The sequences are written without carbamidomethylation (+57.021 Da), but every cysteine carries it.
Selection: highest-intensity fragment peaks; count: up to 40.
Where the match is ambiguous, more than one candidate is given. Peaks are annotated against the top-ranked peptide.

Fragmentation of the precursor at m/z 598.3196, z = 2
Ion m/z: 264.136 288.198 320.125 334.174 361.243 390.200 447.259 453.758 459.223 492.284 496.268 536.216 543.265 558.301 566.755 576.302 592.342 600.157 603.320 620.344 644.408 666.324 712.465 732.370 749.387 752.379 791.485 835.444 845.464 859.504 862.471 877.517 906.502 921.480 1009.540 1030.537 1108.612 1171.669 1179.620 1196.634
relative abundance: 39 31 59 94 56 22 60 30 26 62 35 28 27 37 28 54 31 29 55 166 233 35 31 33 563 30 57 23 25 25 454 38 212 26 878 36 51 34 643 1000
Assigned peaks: 361.243 y2 +K[hydroxyisobutyryl]K; 492.284 y3 +M; 620.344 y4 +Q; 749.387 y5 +E; 862.471 y6 +L; 1009.540 y7 +F; 1108.612 y8 +V; 334.174 b3 +SVF; 447.259 b4 +L; 576.302 b5 +E; 603.320 y4-17; 732.370 y5-17; 496.268 y7-18(2+); 390.200 int FLE
Interpretation: SVFLEQMK[hydroxyisobutyryl]K (strong, 85%)
Modified residues: hydroxyisobutyrylation on K8 | Molecular formula: C54H90N12O16S | Intensity explained: 48% | Bonds covered: 7 of 8 | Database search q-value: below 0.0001 | Protein's organism: Mus musculus | Order taken from the database: K8-K9

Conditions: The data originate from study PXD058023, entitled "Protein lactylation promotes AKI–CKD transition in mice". In terms of species, the sample is from Mus musculus. Sample details: material: kidney. Proteins were subjected to digestion with trypsin. Acquisition instrument: timsTOF Pro. Fragments with a clear isotope pattern were recalculated as singly charged ions.